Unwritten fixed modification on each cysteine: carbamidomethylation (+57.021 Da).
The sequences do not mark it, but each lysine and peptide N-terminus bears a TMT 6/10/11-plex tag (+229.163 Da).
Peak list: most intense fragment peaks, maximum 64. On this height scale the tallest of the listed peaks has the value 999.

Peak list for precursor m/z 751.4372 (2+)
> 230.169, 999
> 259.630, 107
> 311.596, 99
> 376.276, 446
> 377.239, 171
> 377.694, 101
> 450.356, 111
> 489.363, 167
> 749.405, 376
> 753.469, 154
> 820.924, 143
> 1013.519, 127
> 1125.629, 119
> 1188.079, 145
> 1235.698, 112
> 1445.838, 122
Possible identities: {"FGSLDTYLK": "98%"}
Formula: C65[13C]8H114N12[15N]2O19 | Calculated monoisotopic mass: 1500.8594 Da | Mass error: +0.3 ppm | Matched intensity: 73% | Bond coverage: 4 of 8 | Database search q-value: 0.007 | Protein match: Tyrosine-protein kinase JAK2 (JAK2, O60674) | Species: Homo sapiens
Labelled peaks:
230.17	cleaved tag
376.28	y1+
377.24	b1+
489.36	y2+
749.41	b5+
753.47	y4+
1013.52	b7+
1125.63	y8+

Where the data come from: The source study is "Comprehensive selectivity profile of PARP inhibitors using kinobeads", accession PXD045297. Sample source (organism): Homo sapiens. Sample details: material: lysate mix of HEK293, K-562, HepG2 cells and placenta; method: kinobeads pull-down, TMT labelled. The protease used was trypsin.